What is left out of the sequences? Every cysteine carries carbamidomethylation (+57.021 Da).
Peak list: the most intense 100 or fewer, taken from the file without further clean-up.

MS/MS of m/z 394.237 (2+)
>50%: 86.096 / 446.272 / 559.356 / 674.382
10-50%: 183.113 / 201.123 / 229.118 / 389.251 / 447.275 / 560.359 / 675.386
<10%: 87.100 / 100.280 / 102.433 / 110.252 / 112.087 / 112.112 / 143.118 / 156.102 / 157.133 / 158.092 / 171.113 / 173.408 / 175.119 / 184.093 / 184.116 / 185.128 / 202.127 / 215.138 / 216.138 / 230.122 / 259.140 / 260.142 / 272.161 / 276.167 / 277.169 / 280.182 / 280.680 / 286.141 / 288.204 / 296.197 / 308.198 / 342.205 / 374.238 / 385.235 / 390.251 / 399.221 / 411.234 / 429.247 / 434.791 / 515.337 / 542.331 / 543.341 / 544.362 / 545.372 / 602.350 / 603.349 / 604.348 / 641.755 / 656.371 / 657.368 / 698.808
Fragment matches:
y1 +R 175.119
y2 +T 276.167
y3 +I 389.251
y4 +G 446.272
y5 +L 559.356
y5++ 280.182
y6 +D 674.382
b2 +LD 229.118
b3 +L 342.205
b4 +G 399.221
y1-NH3 158.092
y2-NH3 259.140
y4-NH3 429.247
y5-NH3 542.331
y6-H2O 656.371
a2 201.123
prec-H2O++ 385.235
internal-LG-CO 143.118
internal-LG 171.113
internal-IT 215.138
internal-GIT 272.161
internal-DLG 286.141
immonium L/I 86.096
immonium R-NH3 112.087
immonium L/I M+1 87.100
a2 M+1 202.127
b2 M+1 230.122
y2-NH3 M+1 260.142
y2 M+1 277.169
y3 M+1 390.251
y4 M+1 447.275
y5 M+1 560.359
y6 M+1 675.386
Peptide candidates:
- LDLGITR: 99%
PTMs: none
Elemental formula: C34H62N10O11
Calculated monoisotopic mass: 786.4600 Da
Explained intensity: 90%
Bond coverage: 6 of 6
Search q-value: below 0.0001
Protein: NAD-specific glutamate dehydrogenase (gdhB, A0A0D8FYP6)
Location: 257-263
Protein's organism: Ferrimicrobium acidiphilum
Order not fixed by the main ion series: none

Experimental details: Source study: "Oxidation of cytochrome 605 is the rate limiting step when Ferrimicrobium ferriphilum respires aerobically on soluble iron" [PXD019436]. Sampled organism(s): Ferrimicrobium acidiphilum DSM 19497. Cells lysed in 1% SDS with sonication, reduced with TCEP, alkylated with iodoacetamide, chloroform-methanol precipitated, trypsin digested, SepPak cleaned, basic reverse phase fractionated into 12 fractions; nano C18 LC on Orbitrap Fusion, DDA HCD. Sample conditions: strain: DSM 19497; material: cells. The peptides come from proteins digested with trypsin. MS/MS on Orbitrap Fusion, fragmentation by HCD.